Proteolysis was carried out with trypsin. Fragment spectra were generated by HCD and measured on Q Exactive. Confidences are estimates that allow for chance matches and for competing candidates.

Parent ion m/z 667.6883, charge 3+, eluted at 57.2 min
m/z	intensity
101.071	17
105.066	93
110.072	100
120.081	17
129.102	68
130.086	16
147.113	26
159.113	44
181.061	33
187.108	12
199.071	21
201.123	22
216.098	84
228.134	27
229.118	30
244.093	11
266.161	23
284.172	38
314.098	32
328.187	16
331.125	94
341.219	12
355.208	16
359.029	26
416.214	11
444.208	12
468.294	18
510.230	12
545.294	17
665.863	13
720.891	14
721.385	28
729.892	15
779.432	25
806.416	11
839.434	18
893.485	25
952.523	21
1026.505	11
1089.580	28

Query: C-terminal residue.
That is lysine (K).

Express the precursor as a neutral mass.
The m/z less the proton mass (1.00728), all multiplied by 3, is 2000.043 Da.

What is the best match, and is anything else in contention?
SQDLVQLQHLQQDLAHK
Match confidence: 0.99
Other candidates: none found

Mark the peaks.
147.113 is y1, 284.172 is y2, 355.208 is y3, 468.294 is y4, 839.434 is y7, 952.523 is y8, 1089.580 is y9, 545.294 is y9++, 665.863 is y11++, 729.892 is y12++, 779.432 is y13++, 893.485 is y15++, 216.098 is b2, 331.125 is b3, 444.208 is b4, 129.102 is y1-H2O, 130.086 is y1-NH3, 266.161 is y2-H2O, 720.891 is y12-H2O++, 721.385 is y12-NH3++, 199.071 is b2-NH3, 314.098 is b3-NH3, 416.214 is a4, 201.123 is int. DL-CO, 228.134 is int. VQ, 229.118 is int. DL, 244.093 is int. QD, 328.187 is int. DLV, 341.219 is int. LVQ, 101.071 is Imm-Q, 110.072 is Imm-H

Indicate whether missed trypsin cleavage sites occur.
None.

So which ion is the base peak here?
The signal at m/z 110.072 is annotated Imm-H: the immonium ion of histidine.